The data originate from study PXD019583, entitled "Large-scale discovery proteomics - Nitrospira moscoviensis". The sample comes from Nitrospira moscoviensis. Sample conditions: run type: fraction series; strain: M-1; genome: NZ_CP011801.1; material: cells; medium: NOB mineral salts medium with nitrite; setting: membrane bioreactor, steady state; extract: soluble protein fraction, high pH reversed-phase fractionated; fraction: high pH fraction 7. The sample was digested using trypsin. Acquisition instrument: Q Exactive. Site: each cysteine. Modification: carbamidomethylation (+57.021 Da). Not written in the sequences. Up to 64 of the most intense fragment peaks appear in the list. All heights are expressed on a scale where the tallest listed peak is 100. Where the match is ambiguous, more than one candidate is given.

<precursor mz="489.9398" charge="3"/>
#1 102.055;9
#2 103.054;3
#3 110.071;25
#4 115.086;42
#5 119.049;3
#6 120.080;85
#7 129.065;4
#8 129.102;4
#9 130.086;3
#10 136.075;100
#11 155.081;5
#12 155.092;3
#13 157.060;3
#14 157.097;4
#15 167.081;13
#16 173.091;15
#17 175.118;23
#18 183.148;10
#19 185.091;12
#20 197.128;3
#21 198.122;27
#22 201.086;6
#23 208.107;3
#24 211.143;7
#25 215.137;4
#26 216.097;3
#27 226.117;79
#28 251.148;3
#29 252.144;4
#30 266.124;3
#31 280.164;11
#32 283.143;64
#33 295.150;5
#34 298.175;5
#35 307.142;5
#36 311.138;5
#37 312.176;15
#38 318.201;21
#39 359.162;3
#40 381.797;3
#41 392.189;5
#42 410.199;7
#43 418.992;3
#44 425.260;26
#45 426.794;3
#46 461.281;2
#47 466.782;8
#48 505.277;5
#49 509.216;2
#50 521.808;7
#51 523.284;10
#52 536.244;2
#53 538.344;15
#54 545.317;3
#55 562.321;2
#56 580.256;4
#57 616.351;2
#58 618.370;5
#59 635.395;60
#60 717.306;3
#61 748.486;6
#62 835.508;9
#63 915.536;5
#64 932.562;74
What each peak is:
mz,ion
175.12,y1
312.18,y2
425.26,y3
538.34,y4
635.40,y5
318.20,y5^2+
835.51,y7
932.56,y8
466.78,y8^2+
311.14,b2
536.24,b4
295.15,y2-NH3
618.37,y5-NH3
915.54,y8-NH3
521.81,y9-H2O^2+
283.14,a2
157.10,int(PS-CO)
167.08,int(PS-H2O)
183.15,int(LP-CO)
185.09,int(PS)
198.12,int(PQ-CO)
211.14,int(LP)
226.12,int(PQ)
251.15,int(IH)
280.16,int(PSL-H2O)
298.18,int(PSL)
410.20,int(PQPS)
461.28,int(PLIH)
523.28,int(PQPSL)
110.07,immonium H
120.08,immonium F
136.08,immonium Y
Top hit: FYPQPSLPLIHR (confidence 99%)
PTMs: none | Molecular formula: C71H106N18O16 | Calculated monoisotopic mass: 1466.8034 Da | Mass error: -4.0 ppm | Intensity explained: 82% | Organism: Nitrospira moscoviensis | Observed mass: 1466.798 Da | Residues whose order the peaks leave open: F1-Y2, P3-Q4, S6-L7